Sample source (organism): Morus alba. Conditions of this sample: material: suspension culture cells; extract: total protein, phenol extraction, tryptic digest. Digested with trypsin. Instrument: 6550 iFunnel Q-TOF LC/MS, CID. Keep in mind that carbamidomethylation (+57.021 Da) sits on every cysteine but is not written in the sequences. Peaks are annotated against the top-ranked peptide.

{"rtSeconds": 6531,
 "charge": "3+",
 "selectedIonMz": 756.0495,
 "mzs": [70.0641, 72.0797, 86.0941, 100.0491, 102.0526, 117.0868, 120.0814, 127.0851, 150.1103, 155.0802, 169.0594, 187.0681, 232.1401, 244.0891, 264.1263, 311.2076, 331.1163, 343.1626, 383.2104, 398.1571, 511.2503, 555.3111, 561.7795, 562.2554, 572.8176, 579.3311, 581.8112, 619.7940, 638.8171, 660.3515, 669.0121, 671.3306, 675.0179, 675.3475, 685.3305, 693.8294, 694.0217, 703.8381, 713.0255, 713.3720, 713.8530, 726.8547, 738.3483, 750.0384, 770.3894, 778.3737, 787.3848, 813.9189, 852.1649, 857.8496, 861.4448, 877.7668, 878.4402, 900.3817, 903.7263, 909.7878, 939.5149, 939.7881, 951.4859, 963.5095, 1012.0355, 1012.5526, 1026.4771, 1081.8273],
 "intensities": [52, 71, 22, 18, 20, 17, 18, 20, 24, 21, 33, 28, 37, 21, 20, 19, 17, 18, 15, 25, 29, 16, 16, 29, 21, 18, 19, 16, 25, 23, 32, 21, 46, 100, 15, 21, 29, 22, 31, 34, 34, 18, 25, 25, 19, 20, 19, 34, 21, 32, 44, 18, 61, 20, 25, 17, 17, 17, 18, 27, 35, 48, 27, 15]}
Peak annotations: [(70.06, "P immonium"), (72.08, "V immonium"), (86.09, "L/I immonium"), (169.06, "b2-H2O"), (187.07, "b2"), (232.14, "y2"), (244.09, "b3"), (511.25, "b6"), (562.26, "y5"), (675.02, "y19+++"), (675.35, "y6"), (694.02, "y20+++"), (750.04, "precursor-H2O+++"), (787.38, "b16-H2O++"), (813.92, "y15++"), (861.44, "y8"), (878.44, "y16++"), (951.49, "b19-H2O++"), (963.51, "y18++"), (1012.04, "y19++")]
Sequences that fit:
  [Acetyl]-SGGPGLESLVDHTISVITNDGR, probability 0.90
Modifications: acetylation on the N-terminus
Calculated monoisotopic mass: 2265.1237 Da
Intensity explained: 44%
Cleavages seen: 9 of 21
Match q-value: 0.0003
Protein match: U6 snRNA-associated Sm-like protein LSm8 (LSM8, W9QJF6)
Protein positions: 2-23
Observed mass: 2265.127 Da